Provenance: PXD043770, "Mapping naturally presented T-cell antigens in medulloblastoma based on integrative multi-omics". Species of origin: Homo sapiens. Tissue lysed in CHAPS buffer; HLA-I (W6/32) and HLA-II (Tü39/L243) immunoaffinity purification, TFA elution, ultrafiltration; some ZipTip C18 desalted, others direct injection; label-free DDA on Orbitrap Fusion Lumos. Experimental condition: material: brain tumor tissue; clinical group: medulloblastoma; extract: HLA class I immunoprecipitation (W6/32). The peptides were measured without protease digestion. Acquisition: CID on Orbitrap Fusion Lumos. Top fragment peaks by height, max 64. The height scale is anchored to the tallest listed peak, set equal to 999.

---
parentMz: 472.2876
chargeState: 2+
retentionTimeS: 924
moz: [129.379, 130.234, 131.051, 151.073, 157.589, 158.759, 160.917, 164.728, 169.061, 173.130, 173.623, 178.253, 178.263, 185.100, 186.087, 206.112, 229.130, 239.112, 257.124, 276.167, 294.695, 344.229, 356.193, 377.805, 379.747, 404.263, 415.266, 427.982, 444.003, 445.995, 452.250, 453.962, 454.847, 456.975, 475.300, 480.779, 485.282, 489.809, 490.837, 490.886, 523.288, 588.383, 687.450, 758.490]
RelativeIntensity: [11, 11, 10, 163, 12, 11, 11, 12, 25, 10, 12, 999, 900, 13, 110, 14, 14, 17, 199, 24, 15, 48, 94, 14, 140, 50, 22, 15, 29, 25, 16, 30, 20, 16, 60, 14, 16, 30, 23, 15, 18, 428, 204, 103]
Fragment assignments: 276.17 -> y2 +TR | 404.26 -> y3 +K | 475.30 -> y4 +A | 588.38 -> y5 +I | 294.70 -> y5++ | 687.45 -> y6 +V | 344.23 -> y6++ | 758.49 -> y7 +A | 379.75 -> y7++ | 415.27 -> y8++ +A | 186.09 -> b2 +NA | 257.12 -> b3 +A | 356.19 -> b4 +V | 169.06 -> b2-NH3 | 239.11 -> b3-H2O | 452.25 -> b5-NH3 | 523.29 -> b6-NH3 | 229.13 -> a3
Top candidate: NAAVIAKTR
Probability correct: 99%
Modifications: none; Monoisotopic mass: 942.5611 Da; Precursor error: -0.4 ppm; Intensity explained: 39%; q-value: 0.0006; Species: Homo sapiens; Measured neutral mass: 942.561 Da; Stretches of unproven order: T8-R9